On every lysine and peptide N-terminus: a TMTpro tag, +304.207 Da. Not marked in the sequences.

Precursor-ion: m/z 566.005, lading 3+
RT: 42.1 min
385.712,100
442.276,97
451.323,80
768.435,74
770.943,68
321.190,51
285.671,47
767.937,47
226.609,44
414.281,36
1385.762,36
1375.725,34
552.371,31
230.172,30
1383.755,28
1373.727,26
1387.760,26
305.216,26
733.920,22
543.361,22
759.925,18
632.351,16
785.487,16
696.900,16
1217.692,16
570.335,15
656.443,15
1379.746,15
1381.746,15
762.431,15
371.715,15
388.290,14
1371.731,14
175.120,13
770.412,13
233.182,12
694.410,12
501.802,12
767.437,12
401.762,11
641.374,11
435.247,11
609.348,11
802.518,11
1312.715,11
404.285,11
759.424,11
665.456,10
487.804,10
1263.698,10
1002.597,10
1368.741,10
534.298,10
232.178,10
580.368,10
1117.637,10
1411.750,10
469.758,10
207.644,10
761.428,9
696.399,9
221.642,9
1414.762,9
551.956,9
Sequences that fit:
#1 VRIEAENEK: 0.90
Protein match: Fragile X messenger ribonucleoprotein 1 (Fmr1, P35922) | Residues: 316-324 | Taxon: Mus musculus | Order not shown by the fragments: R2-E4, A5-E6
Annotated peaks: y(1) 451.323, tag ion 305.216, b(2)-NH3 543.361, b(4)-NH3 785.487, b(3)-NH3 656.443, y(3) 694.410, b(6)(2+) 501.802, b(4)(2+) 401.762, b(4) 802.518, b(1) 404.285, b(6) 1002.597, y(2) 580.368

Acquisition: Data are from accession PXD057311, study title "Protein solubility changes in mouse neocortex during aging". The specimen is from Mus musculus. Sample conditions: run type: fraction series; material: neocortex; fraction: basic pH fraction 64. The enzyme used for digestion was trypsin. Spectra from Orbitrap Exploris 480, fragmentation method HCD.